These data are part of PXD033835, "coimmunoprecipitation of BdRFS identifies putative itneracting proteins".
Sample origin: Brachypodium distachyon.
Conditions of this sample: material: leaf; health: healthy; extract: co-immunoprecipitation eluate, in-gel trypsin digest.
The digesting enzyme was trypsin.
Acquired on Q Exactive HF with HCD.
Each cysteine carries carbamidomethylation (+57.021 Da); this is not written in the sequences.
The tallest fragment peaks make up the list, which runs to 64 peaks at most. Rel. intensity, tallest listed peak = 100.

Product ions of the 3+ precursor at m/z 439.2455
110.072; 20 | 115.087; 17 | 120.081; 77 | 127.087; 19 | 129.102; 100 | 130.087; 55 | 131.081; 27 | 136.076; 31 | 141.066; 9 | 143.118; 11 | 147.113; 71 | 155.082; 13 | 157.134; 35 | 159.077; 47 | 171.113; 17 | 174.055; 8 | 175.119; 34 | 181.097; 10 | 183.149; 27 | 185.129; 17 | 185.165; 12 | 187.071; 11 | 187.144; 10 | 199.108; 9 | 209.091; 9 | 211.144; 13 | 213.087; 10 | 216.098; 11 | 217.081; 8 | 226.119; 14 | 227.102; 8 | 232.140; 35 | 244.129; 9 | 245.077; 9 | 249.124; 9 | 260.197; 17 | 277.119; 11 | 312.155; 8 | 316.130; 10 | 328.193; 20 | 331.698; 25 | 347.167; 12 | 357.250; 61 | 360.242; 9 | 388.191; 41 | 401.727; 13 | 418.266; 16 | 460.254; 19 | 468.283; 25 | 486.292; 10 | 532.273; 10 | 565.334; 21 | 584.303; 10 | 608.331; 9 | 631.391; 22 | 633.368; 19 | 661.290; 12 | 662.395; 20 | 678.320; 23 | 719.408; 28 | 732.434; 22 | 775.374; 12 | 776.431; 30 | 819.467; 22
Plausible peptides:
1) DKKPDVFEPLK (confidence 99%)
Chemical formula: C61H98N14O18; Calculated mass: 1314.7184 Da; Explained intensity: 35%; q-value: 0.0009; Species: Brachypodium distachyon; Residues whose order the peaks leave open: D1-K2, K3-D5, V6-F7
Peak identities:
147.113: y1 +K
260.197: y2 +L
357.250: y3 +P
486.292: y4 +E
732.434: y6 +VF
244.129: b2 +DK
584.303: b5 +KPD
129.102: y1-H2O
130.087: y1-NH3
468.283: y4-H2O
226.119: b2-H2O
227.102: b2-NH3
312.155: internal-PDV
120.081: immonium F